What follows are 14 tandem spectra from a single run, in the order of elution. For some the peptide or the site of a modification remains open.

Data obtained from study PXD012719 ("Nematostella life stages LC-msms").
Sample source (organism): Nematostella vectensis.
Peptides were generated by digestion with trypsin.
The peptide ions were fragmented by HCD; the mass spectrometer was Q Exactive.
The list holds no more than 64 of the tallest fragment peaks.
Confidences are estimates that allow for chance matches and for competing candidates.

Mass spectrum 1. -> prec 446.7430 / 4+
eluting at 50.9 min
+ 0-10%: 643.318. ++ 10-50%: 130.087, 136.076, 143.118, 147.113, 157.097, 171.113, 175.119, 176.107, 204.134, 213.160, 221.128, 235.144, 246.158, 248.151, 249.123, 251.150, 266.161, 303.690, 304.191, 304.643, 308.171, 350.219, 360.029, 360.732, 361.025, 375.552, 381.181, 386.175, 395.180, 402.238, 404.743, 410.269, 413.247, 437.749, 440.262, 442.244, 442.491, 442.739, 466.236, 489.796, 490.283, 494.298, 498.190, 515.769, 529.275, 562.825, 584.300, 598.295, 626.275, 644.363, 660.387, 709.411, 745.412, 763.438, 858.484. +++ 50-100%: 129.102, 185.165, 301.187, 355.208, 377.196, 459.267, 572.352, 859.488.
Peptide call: QDRDKYVAVHLGQVR [near certain, 99%]
Matched peaks: 136.076 (Imm-Y), 175.119 (y1), 308.171 (internal-AVH), 350.219 (internal-VHL), 355.208 (y6 2+), 395.180 (b6-NH3 2+), 404.743 (y7 2+), 440.262 (y8 2+), 442.244 (precursor-H2O 4+), 442.491 (precursor-NH3 4+), 442.739 (precursor-NH3 4+ M+1), 459.267 (y4), 489.796 (y9 2+), 498.190 (b4-NH3), 529.275 (b9-H2O 2+), 572.352 (y5), 598.295 (b10-NH3 2+), 643.318 (b5), 709.411 (y6)

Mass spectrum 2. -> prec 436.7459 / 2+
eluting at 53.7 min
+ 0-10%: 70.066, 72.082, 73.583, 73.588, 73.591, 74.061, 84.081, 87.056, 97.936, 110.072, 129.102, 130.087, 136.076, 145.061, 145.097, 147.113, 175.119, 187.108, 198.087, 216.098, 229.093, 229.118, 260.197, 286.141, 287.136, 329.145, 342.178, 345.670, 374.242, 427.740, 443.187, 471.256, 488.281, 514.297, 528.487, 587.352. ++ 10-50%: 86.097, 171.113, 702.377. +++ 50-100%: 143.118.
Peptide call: GLDVNNIK [near certain, 99%]
Matched peaks: 72.082 (Imm-V), 84.081 (Imm-K-NH3), 86.097 (Imm-L/I), 87.056 (Imm-N), 129.102 (y1-H2O), 130.087 (y1-NH3), 143.118 (a2), 147.113 (y1), 171.113 (b2), 229.093 (internal-NN), 229.118 (internal-LD), 260.197 (y2), 286.141 (b3), 329.145 (internal-DVN), 342.178 (internal-NNI), 374.242 (y3), 427.740 (precursor-H2O 2+), 443.187 (internal-DVNN), 471.256 (y4-NH3), 488.281 (y4), 587.352 (y5), 702.377 (y6)

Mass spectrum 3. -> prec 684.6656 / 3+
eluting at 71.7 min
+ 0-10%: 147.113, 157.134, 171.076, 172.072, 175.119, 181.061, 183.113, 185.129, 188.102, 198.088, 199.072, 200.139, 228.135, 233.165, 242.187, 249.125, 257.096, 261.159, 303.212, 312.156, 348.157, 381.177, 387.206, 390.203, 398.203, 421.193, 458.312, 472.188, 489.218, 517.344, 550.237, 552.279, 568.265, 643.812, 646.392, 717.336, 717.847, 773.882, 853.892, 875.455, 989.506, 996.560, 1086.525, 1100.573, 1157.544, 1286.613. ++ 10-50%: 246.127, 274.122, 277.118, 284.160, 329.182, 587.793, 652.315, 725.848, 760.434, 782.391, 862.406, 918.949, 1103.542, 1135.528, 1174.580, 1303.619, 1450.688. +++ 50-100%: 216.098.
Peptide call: TNIC[Carbamidomethyl]IFEANNDNETLRK [near certain, 99%]
Matched peaks: 147.113 (y1), 188.102 (a2), 198.088 (b2-H2O), 199.072 (b2-NH3), 200.139 (y3-NH3 2+), 216.098 (b2), 228.135 (internal-NI), 233.165 (internal-IF-CO), 246.127 (internal-IC[Carbamidomethyl]-CO), 249.125 (internal-FE-CO), 261.159 (internal-IF), 274.122 (internal-IC[Carbamidomethyl]), 277.118 (internal-FE), 303.212 (y2), 312.156 (b3-NH3), 329.182 (b3), 348.157 (internal-FEA), 387.206 (internal-IC[Carbamidomethyl]I), 390.203 (internal-IFE), 421.193 (internal-C[Carbamidomethyl]IF), 472.188 (b4-NH3), 517.344 (y4), 552.279 (y9 2+), 587.793 (y10 2+), 646.392 (y5), 652.315 (y11 2+), 717.336 (y12-NH3 2+), 725.848 (y12 2+), 760.434 (y6), 773.882 (y13-NH3 2+), 782.391 (y13 2+), 853.892 (y14-NH3 2+), 862.406 (y14 2+), 875.455 (y7), 918.949 (y15 2+), 989.506 (y8), 1086.525 (y9-NH3), 1103.542 (y9), 1157.544 (y10-NH3), 1174.580 (y10), 1303.619 (y11), 1450.688 (y12)

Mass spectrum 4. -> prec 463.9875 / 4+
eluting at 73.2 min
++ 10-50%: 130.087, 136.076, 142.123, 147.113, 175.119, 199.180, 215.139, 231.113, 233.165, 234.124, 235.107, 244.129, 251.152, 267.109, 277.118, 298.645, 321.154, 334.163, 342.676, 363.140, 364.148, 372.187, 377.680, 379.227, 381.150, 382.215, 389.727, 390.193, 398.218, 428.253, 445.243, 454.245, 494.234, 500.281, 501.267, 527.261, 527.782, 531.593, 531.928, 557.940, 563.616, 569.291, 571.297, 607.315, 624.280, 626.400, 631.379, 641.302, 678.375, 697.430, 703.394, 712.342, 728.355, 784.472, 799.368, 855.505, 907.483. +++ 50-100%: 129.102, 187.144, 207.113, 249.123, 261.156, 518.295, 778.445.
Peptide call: FLHENASFEFLKENK [near certain, 99%]
Matched peaks: 129.102 (y1-H2O), 130.087 (y1-NH3), 147.113 (y1), 207.113 (internal-SF-CO), 233.165 (a2), 235.107 (internal-SF), 244.129 (y2-NH3), 249.123 (internal-FE-CO), 251.152 (internal-LH), 261.156 (b2), 267.109 (internal-HE), 277.118 (internal-FE), 321.154 (b5 2+), 363.140 (internal-HEN-H2O), 364.148 (internal-SFE), 372.187 (y3-H2O), 381.150 (internal-HEN), 389.727 (y6 2+), 390.193 (y3), 398.218 (b3), 445.243 (y7-H2O 2+), 454.245 (y7 2+), 494.234 (internal-LHEN), 500.281 (y4-H2O), 501.267 (y4-NH3), 518.295 (y4), 527.261 (b4), 527.782 (y8 2+), 531.593 (b13 3+), 531.928 (b13 3+ M+1), 569.291 (y14 3+), 571.297 (y9 2+), 624.280 (b5-NH3), 631.379 (y5), 641.302 (b5), 712.342 (b6), 728.355 (y12 2+), 778.445 (y6), 799.368 (b7), 907.483 (y7)

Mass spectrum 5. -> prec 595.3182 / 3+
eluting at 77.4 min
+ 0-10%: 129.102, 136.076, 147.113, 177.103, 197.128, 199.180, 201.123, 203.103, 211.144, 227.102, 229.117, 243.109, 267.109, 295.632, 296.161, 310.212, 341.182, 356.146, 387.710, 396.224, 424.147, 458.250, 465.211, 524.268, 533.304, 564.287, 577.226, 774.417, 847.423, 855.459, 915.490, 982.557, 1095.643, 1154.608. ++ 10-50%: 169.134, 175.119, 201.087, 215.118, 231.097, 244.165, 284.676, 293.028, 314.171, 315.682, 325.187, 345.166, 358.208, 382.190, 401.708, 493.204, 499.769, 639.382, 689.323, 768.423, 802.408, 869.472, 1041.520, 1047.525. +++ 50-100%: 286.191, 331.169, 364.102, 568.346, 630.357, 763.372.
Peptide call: IRLEVEDEGIPSTAVR [very likely, 90%]
Matched peaks: 175.119 (y1), 315.682 (y6 2+), 533.304 (y5), 630.357 (y6), 855.459 (b7), 1041.520 (b9), 1154.608 (b10)

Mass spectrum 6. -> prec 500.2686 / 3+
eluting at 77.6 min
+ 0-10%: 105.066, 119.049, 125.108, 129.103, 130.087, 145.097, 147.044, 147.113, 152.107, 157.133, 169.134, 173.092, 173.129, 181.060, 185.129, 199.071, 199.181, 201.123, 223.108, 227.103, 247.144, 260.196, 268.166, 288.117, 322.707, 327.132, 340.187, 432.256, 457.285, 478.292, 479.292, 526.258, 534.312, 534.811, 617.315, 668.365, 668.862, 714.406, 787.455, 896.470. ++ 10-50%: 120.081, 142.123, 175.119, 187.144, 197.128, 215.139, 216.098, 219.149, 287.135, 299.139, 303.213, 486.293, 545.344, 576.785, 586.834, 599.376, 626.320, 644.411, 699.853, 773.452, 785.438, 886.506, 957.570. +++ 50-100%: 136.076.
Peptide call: YYSQALEVLEKR [near certain, 99%]
Matched peaks: 136.076 (Imm-Y), 175.119 (y1), 287.135 (internal-SQA), 299.139 (a2), 303.213 (y2), 322.707 (y5 2+), 327.132 (b2), 432.256 (y3), 479.292 (y8 2+), 534.312 (y9-H2O 2+), 534.811 (y9-NH3 2+), 545.344 (y4), 586.834 (y10 2+), 644.411 (y5), 668.365 (y11 2+), 668.862 (y11 2+ M+1), 773.452 (y6), 957.570 (y8)

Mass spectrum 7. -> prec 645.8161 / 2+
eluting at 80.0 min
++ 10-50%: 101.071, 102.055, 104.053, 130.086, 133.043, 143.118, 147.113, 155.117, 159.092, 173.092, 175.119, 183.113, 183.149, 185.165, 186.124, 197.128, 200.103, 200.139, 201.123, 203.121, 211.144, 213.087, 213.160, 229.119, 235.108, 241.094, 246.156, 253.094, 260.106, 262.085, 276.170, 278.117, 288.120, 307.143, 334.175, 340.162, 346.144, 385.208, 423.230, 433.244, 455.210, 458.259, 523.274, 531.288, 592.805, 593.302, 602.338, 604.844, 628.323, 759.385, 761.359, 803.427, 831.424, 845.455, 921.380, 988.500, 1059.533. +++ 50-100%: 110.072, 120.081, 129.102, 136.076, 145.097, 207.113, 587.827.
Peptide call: TKDLPDLETC[Carbamidomethyl]V [toss-up, 60%]; alternatively something unlisted [toss-up, 40%]
Matched peaks: 102.055 (Imm-E), 133.043 (Imm-C(cam)), 260.106 (y2-H2O), 278.117 (y2), 458.259 (b4)

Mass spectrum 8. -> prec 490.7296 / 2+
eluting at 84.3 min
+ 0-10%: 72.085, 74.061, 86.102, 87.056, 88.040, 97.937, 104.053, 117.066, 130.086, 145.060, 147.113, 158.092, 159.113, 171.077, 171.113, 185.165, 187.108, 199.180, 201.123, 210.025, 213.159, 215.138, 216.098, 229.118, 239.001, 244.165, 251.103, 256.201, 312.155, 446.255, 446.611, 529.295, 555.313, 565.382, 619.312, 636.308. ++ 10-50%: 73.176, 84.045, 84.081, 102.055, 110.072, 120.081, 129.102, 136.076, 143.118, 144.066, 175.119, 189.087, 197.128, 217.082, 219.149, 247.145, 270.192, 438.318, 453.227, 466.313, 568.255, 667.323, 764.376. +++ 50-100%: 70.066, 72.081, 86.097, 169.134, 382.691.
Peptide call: DTPVDMFR [near certain, 99%]
Matched peaks: 70.066 (Imm-P), 72.081 (Imm-V), 74.061 (Imm-T), 88.040 (a1), 104.053 (Imm-M), 120.081 (Imm-F), 158.092 (y1-NH3), 169.134 (internal-PV-CO), 175.119 (y1), 189.087 (a2), 197.128 (internal-PV), 217.082 (b2), 312.155 (internal-PVD), 382.691 (y6 2+), 453.227 (y3), 568.255 (y4), 667.323 (y5), 764.376 (y6)

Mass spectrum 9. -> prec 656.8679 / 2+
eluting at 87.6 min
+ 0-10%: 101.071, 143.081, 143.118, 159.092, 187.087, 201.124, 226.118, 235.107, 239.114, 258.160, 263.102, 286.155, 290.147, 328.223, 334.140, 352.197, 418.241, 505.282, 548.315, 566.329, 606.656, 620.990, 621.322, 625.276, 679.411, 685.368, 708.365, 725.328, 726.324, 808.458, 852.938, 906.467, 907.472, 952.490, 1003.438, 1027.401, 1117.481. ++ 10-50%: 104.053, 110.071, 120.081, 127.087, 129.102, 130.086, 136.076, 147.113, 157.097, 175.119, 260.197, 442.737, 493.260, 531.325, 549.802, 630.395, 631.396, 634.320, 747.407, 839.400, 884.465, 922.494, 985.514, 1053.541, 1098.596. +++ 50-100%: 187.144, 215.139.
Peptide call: TIITHIENMIK [near certain, 99%]
Matched peaks: 104.053 (Imm-M), 110.071 (Imm-H), 129.102 (y1-H2O), 130.086 (y1-NH3), 147.113 (y1), 187.144 (a2), 215.139 (b2), 239.114 (internal-TH), 260.197 (y2), 328.223 (b3), 352.197 (internal-ITH), 442.737 (y7 2+), 493.260 (y8 2+), 505.282 (y4), 548.315 (b5-H2O), 549.802 (y9 2+), 566.329 (b5), 634.320 (y5), 679.411 (b6), 747.407 (y6), 808.458 (b7), 884.465 (y7), 922.494 (b8), 985.514 (y8), 1053.541 (b9), 1098.596 (y9)

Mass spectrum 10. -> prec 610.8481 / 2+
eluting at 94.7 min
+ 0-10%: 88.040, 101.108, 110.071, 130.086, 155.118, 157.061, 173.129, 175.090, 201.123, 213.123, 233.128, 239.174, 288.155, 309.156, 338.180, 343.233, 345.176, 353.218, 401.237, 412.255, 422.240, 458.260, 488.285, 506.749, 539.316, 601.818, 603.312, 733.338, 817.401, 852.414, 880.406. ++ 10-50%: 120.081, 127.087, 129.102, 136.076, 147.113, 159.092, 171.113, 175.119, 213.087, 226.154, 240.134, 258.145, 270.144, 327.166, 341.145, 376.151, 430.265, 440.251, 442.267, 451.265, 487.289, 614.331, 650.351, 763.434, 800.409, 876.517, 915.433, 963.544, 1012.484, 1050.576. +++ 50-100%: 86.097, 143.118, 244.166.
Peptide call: GLSSLLYGSVPK [near certain, 99%]
Matched peaks: 86.097 (Imm-L/I), 101.108 (Imm-K), 129.102 (y1-H2O), 130.086 (y1-NH3), 136.076 (Imm-Y), 143.118 (a2), 147.113 (y1), 171.113 (b2), 173.129 (internal-LS-CO), 201.123 (internal-LS), 226.154 (y2-H2O), 240.134 (b3-H2O), 244.166 (y2), 258.145 (b3), 270.144 (internal-LSS-H2O), 288.155 (internal-LSS), 327.166 (b4-H2O), 343.233 (y3), 345.176 (b4), 401.237 (internal-LSSL), 412.255 (y4-H2O), 430.265 (y4), 440.251 (b5-H2O), 458.260 (b5), 487.289 (y5), 650.351 (y6), 763.434 (y7), 876.517 (y8), 963.544 (y9), 1050.576 (y10)

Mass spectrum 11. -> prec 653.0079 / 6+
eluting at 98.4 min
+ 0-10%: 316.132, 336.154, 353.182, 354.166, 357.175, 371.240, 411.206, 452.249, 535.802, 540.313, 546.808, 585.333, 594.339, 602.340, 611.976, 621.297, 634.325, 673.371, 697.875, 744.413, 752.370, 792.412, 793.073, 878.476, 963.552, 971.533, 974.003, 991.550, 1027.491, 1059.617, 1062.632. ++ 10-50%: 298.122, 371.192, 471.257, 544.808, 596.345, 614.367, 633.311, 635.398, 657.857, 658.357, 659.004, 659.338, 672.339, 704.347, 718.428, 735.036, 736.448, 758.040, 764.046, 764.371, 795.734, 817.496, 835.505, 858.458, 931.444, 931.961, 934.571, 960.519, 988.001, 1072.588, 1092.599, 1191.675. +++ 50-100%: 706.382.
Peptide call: RTIVGSVSEFC[Carbamidomethyl]LHHTHIPMSIVPPEKPDGLGFINK [very likely, 90%]
Matched peaks: 298.122 (internal-PMS-H2O), 316.132 (internal-PMS), 371.240 (b3), 452.249 (internal-PPEK), 471.257 (y13 3+), 535.802 (y10-H2O 2+), 544.808 (y10 2+), 596.345 (b6-H2O), 614.367 (b6), 657.857 (y12 2+), 658.357 (y12 2+ M+1), 659.004 (b17 3+), 659.338 (b17 3+ M+1), 697.875 (y13-NH3 2+), 706.382 (y13 2+), 735.036 (b19 3+), 764.046 (b20 3+), 960.519 (y9), 988.001 (b17 2+)

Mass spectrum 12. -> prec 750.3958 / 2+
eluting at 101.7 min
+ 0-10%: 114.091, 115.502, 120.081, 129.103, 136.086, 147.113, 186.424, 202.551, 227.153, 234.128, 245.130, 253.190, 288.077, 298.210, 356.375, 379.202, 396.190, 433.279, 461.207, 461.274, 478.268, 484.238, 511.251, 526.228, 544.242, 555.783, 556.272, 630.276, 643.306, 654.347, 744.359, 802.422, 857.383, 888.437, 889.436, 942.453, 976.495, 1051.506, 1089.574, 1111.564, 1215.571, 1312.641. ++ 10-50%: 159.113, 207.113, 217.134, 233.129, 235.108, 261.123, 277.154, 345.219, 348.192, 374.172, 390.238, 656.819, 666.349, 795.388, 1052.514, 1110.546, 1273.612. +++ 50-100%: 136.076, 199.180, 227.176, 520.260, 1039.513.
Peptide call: LLYAPFESTVTMK [near certain, 99%]
Matched peaks: 120.081 (Imm-F), 129.103 (y1-H2O), 136.076 (Imm-Y), 147.113 (y1), 199.180 (a2), 207.113 (internal-YA-CO), 217.134 (internal-PF-CO), 227.176 (b2), 235.108 (internal-YA), 245.130 (internal-PF), 261.123 (y2-NH3), 277.154 (internal-LY), 348.192 (internal-LYA), 374.172 (internal-PFE), 379.202 (y3), 390.238 (b3), 433.279 (a4), 461.274 (b4), 478.268 (y4), 511.251 (y9-H2O 2+), 520.260 (y9 2+), 555.783 (y10 2+), 666.349 (y6), 795.388 (y7), 942.453 (y8), 1039.513 (y9), 1110.546 (y10), 1273.612 (y11)

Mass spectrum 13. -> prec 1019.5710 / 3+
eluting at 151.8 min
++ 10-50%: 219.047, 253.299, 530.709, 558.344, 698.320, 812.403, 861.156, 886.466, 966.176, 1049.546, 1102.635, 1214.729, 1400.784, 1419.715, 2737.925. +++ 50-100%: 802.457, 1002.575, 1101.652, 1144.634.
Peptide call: AIYEALIDRVPEASKDAIVTVIMVVGAGR [very likely, 90%]
Matched peaks: 558.344 (y6), 802.457 (y8), 886.466 (b16 2+), 1002.575 (y10), 1101.652 (y11), 1144.634 (b10), 1214.729 (y12), 1400.784 (y14)

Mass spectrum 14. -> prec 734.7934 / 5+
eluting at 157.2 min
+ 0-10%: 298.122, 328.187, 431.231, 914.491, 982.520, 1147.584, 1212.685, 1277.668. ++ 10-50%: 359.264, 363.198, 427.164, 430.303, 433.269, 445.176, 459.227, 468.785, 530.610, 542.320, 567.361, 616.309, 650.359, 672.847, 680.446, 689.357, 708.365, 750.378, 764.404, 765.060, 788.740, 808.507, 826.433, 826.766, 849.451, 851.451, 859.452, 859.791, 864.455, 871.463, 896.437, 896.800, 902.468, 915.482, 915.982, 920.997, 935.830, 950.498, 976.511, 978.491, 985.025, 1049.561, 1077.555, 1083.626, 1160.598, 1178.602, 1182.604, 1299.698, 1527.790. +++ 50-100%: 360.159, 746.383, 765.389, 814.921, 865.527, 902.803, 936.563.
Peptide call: HSFEIIHLLTGENPLQVLVNAIINSGPREDSTR [very likely, 90%]
Matched peaks: 363.198 (y3), 459.227 (y8 2+), 616.309 (y11 2+), 672.847 (y12 2+), 689.357 (b12 2+), 708.365 (y13 2+), 746.383 (b13 2+), 765.389 (y14 2+), 814.921 (y15 2+), 851.451 (b15 2+), 871.463 (y16 2+), 915.482 (b16 2+), 915.982 (b16 2+ M+1), 920.997 (y17 2+), 976.511 (y18-NH3 2+), 985.025 (y18 2+)
Likely interfering peptide: MVEVLAEEAHVVTPMSEFAGQIHAIVK (4+), giving 359.264 (y3), 360.159 (b3), 430.303 (y4), 567.361 (y5), 680.446 (y6), 808.507 (y7), 865.527 (y8), 936.563 (y9), 1083.626 (y10), 1299.698 (y12), 1527.790 (y14)